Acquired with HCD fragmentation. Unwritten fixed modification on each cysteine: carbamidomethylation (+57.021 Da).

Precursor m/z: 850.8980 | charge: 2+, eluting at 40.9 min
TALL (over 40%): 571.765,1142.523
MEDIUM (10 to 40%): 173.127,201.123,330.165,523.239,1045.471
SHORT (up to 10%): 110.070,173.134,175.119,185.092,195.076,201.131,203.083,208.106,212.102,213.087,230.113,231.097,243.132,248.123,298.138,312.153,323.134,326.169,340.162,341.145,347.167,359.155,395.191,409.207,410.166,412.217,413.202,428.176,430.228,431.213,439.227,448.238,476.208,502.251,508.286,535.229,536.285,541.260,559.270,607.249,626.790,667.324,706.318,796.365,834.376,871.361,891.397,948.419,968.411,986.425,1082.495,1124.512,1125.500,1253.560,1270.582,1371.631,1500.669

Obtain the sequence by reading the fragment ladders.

Charge 2+ and m/z 850.8980 put the neutral mass of the precursor at 1699.781 Da.

y ions, from the C-terminus, starting at water plus a proton (19.018):
y1 175.119: +156.101 = R
y3 347.167: +172.048 = tentatively D + G, order unknown
y4 476.208: +129.041 = E
y5 607.249: +131.041 = M
y6 706.318: +99.069 = V
y7 834.376: +128.058 = Q
y8 891.397: +57.021 = G
y9 948.419: +57.022 = G
y10 1045.471: +97.052 = P
y11 1142.523: +97.052 = P
y12 1270.582: +128.059 = Q
y13 1371.631: +101.049 = T
y14 1500.669: +129.038 = E
Taking the last y ion from MH+ leaves 200.12 = tentatively L/I + S, or T + V, order unknown

b ladder from the N-terminus, baseline proton = 1.007:
b2 201.123: +200.116 = tentatively L/I + S, or T + V, order unknown
b3 330.165: +129.042 = E
b4 431.213: +101.048 = T
b5 559.270: +128.057 = Q

The steps fix {200.116}ETQPPGGQVME{172.048}R, where a mass stands for residues that they leave open.

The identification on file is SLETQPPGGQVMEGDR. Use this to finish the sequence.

200.116 = SL (calculated 200.116)
172.048 = GD (calculated 172.048)
Total: 1699.784 Da calculated, 1699.781 Da from the precursor.

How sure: high, 99%
Assigned peaks: 173.127 a2, 175.119 y1, 201.123 b2, 212.102 PGG internal, 213.087 ET-H2O internal, 230.113 TQ internal, 231.097 ET internal, 243.132 LE internal, 312.153 b3-H2O, 330.165 b3, 340.162 PGGQ internal, 341.145 ETQ-H2O internal, 347.167 y3, 359.155 ETQ internal, 413.202 b4-H2O, 431.213 b4, 439.227 PGGQV internal, 476.208 y4, 523.239 y10²⁺, 536.285 PPGGQV internal, 541.260 b5-H2O, 559.270 b5, 571.765 y11²⁺, 607.249 y5, 626.790 y12-H2O²⁺, 706.318 y6, 834.376 y7, 891.397 y8, 948.419 y9, 1045.471 y10, 1124.512 y11-H2O, 1125.500 y11-NH3, 1142.523 y11, 1253.560 y12-NH3, 1270.582 y12, 1371.631 y13, 1500.669 y14